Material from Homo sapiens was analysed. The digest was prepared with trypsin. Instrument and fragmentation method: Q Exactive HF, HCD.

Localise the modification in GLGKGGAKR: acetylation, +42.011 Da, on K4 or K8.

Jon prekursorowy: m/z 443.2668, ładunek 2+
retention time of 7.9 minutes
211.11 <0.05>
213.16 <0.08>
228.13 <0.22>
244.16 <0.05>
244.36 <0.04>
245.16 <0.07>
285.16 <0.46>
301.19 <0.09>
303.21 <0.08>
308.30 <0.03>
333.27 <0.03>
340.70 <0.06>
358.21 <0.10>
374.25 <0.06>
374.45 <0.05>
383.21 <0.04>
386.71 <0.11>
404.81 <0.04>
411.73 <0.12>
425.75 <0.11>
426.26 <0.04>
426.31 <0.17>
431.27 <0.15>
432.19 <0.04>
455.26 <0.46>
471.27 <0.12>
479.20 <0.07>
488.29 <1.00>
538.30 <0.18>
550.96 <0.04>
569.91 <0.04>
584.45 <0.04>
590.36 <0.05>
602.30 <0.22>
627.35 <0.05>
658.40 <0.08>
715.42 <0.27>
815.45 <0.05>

Compatible with y4 at 431.27, b5 at 455.26 and y5 at 488.29: K4. Not compatible: K8. K4 is the site: GLGK[Acetyl]GGAKR.

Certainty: very high
Peak labels: 228.13 = b3, 285.16 = int GK[Acetyl]G, 303.21 = y2, 358.21 = y7++, 374.25 = y3, 431.27 = y4, 455.26 = b5, 471.27 = y5-NH3, 488.29 = y5, 658.40 = y6, 715.42 = y7